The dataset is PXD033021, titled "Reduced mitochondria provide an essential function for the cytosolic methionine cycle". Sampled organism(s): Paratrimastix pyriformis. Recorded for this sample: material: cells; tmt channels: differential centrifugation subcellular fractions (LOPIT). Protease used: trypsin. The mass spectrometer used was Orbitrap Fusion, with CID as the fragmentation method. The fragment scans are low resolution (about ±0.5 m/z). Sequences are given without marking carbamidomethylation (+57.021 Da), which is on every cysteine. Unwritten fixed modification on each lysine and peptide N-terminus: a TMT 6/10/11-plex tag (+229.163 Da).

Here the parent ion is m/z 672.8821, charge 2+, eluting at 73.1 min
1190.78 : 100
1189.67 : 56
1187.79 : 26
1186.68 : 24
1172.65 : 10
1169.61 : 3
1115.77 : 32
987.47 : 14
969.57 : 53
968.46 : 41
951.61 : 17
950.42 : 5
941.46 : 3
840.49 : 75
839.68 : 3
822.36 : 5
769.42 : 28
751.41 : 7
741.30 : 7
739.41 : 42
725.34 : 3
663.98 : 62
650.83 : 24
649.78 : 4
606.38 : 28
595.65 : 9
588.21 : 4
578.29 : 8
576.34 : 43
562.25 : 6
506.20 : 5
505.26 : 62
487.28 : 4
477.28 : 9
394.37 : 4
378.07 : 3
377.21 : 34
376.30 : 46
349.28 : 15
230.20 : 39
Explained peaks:
349.28,a_1
376.30,y_1
477.28,a_2
505.26,b_2 or y_2
576.34,y_3
578.29,a_3
588.21,b_3-H2O
606.38,b_3
663.98,parent-H2O 2+
739.41,y_4
751.41,b_4-H2O
769.42,b_4
840.49,y_5
941.46,a_6
950.42,y_6-H2O
951.61,b_6-H2O or y_6-NH3
968.46,y_6
969.57,b_6
Assignment: FQTYAEK
Match probability: 0.99
Modified residues: only the fixed ones
Monoisotopic mass: 1343.7491 Da
Precursor mass error: +0.4 ppm
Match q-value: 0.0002
Organism: Paratrimastix pyriformis
Neutral mass: 1343.750 Da
Residues whose order the peaks leave open: A5-E6